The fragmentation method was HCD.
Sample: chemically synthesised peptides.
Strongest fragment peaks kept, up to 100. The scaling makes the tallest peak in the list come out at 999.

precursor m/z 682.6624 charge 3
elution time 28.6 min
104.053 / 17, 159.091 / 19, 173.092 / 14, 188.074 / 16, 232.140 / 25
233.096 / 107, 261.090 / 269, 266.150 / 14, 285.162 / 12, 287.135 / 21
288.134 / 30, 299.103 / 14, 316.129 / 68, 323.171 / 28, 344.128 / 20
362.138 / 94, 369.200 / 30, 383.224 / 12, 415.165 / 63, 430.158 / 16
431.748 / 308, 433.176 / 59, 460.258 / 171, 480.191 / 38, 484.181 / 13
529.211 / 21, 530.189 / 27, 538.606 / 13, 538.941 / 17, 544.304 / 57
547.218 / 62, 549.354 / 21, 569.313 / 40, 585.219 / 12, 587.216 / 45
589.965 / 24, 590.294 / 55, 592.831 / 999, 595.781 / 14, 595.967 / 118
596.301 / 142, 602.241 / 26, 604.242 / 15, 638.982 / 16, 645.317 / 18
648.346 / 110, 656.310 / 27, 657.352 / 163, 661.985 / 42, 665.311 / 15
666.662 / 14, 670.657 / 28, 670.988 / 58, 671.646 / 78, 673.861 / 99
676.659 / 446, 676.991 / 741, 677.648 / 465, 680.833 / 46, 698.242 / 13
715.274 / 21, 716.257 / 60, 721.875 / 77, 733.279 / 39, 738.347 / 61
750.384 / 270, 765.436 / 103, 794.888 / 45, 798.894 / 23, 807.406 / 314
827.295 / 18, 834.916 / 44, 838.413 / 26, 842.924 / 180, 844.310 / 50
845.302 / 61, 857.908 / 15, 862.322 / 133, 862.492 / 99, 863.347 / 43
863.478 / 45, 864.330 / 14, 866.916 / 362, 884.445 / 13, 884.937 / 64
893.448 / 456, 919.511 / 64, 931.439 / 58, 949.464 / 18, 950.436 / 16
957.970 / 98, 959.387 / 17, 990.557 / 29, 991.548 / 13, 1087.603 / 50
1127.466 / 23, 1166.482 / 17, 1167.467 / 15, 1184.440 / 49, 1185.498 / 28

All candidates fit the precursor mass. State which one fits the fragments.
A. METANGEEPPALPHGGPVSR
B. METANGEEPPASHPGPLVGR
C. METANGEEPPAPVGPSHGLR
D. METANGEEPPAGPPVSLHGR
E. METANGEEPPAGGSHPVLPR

It's D: METANGEEPPAGPPVSLHGR.

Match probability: 99%
Fragment matches: [(104.053, "immonium M"), (173.092, "internal TA"), (232.140, "y2"), (233.096, "a2"), (261.090, "b2"), (266.150, "internal PPA"), (285.162, "y5++"), (287.135, "internal TAN"), (323.171, "internal PPAG"), (344.128, "b3-H2O"), (362.138, "b3"), (369.200, "y3"), (383.224, "y7++"), (415.165, "b4-H2O"), (430.158, "internal NGEE"), (431.748, "y8++"), (433.176, "b4"), (460.258, "y9++"), (529.211, "b5-H2O"), (530.189, "b5-NH3"), (544.304, "y11++"), (547.218, "b5"), (569.313, "y5"), (587.216, "b6-NH3"), (592.831, "y12++"), (595.967, "y18+++"), (596.301, "y18+++ iso1"), (604.242, "b6"), (638.982, "y19+++"), (648.346, "y13-H2O++"), (657.352, "y13++"), (676.659, "prec-H2O+++"), (676.991, "prec-NH3+++"), (715.274, "b7-H2O"), (716.257, "b7-NH3"), (721.875, "y14++"), (733.279, "b7"), (750.384, "y15++"), (765.436, "y7"), (798.894, "y16-NH3++"), (807.406, "y16++"), (842.924, "y17++"), (844.310, "b8-H2O"), (845.302, "b8-NH3"), (862.322, "b8"), (862.492, "y8"), (884.445, "y18-H2O++"), (884.937, "y18-NH3++"), (893.448, "y18++"), (919.511, "y9"), (949.464, "y19-NH3++"), (957.970, "y19++"), (959.387, "b9"), (990.557, "y10"), (1087.603, "y11"), (1127.466, "b11"), (1166.482, "b12-H2O"), (1167.467, "b12-NH3")]